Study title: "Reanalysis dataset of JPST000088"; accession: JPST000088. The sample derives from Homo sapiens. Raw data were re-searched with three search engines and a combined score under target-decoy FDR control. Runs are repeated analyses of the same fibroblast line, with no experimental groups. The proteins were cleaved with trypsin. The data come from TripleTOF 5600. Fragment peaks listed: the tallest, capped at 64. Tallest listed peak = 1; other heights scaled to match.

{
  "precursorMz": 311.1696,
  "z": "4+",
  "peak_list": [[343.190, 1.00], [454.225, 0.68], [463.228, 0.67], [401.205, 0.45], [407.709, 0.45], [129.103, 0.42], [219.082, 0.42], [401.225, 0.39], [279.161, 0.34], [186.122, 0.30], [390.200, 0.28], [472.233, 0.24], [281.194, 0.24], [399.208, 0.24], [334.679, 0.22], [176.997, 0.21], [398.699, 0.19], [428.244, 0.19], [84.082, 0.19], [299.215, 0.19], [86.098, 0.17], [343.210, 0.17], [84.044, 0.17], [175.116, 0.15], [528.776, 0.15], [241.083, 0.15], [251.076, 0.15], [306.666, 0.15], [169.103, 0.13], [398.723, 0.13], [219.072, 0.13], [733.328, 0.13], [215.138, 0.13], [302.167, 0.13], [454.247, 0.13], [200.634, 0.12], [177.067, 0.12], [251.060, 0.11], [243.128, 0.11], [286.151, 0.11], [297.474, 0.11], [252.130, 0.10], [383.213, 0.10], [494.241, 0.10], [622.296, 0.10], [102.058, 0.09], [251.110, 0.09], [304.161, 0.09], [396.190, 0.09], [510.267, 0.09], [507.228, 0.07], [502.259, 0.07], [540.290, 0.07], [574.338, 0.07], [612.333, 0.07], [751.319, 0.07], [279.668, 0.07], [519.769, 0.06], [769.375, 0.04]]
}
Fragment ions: y(5)(2+) = 343.19; y(7)-18(2+) = 463.23; y(6)(2+) = 407.71; y(4)(2+) = 279.16; b(2) = 186.12; y(7)(2+) = 472.23; b(3)-18 = 281.19; y(5)-17(2+) = 334.68; y(6)-18(2+) = 398.70; b(4) = 428.24; immonium K-17 = 84.08; immonium L/I = 86.10; immonium E-18 = 84.04; y(1) = 175.12; y(8)(2+) = 528.78; parent-18(4+) = 306.67; y(2)-18 = 286.15; y(2) = 304.16; y(4)-17 = 540.29; y(8)-18(2+) = 519.77
First choice: GKLEEQRPER
P(correct): 99%
Monoisotopic mass: 1240.6524 Da; Matched intensity: 44%; Bond coverage: 7 of 9; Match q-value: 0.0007; Precursor neutral mass: 1240.649 Da; Residues whose order the peaks leave open: G1-K2, R7-P8